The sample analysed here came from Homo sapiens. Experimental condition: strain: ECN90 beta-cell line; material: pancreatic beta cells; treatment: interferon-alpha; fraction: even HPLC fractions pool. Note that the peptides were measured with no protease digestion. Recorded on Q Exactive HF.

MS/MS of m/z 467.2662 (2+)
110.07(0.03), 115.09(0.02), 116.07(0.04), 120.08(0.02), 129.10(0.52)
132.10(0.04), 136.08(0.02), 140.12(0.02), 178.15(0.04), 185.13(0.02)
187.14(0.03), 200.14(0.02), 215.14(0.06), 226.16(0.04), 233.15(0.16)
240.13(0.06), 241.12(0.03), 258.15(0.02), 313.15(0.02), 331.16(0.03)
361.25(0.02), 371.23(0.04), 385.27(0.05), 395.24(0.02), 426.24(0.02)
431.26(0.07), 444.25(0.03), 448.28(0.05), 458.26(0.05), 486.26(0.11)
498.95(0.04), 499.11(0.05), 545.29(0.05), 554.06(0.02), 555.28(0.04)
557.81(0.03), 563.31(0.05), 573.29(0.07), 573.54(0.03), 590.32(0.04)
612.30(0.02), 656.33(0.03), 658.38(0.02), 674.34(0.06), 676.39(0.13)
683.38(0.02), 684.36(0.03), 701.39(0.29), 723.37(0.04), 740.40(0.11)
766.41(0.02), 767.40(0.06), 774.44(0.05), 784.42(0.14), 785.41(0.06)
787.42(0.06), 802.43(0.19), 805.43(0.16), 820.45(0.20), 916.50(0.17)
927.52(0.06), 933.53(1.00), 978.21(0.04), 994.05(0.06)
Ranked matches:
#1 KELDSKTI, confident, 99%
PTMs: none
Calculated mass: 932.5179 Da
Error: -0.0 ppm
Backbone bonds with an ion: 7 of 7
Protein: Double-strand-break repair protein rad21 homolog (RAD21, O60216)
Species: Homo sapiens
Neutral mass: 932.518 Da
Order taken from the database: none
What each peak is:
* 132.10 = y1
* 215.14 = y2-H2O
* 233.15 = y2
* 240.13 = b2-H2O
* 241.12 = b2-NH3
* 258.15 = b2
* 313.15 = int DSK-H2O
* 331.16 = int DSK
* 361.25 = y3
* 371.23 = b3
* 444.25 = int LDSK
* 448.28 = y4
* 458.26 = precursor-H2O²⁺
* 486.26 = b4
* 545.29 = y5-H2O
* 555.28 = b5-H2O
* 563.31 = y5
* 573.29 = b5
* 658.38 = y6-H2O
* 676.39 = y6
* 683.38 = b6-H2O
* 684.36 = b6-NH3
* 701.39 = b6
* 774.44 = a7
* 784.42 = b7-H2O
* 785.41 = b7-NH3
* 787.42 = y7-H2O
* 802.43 = b7
* 805.43 = y7
* 933.53 = precursor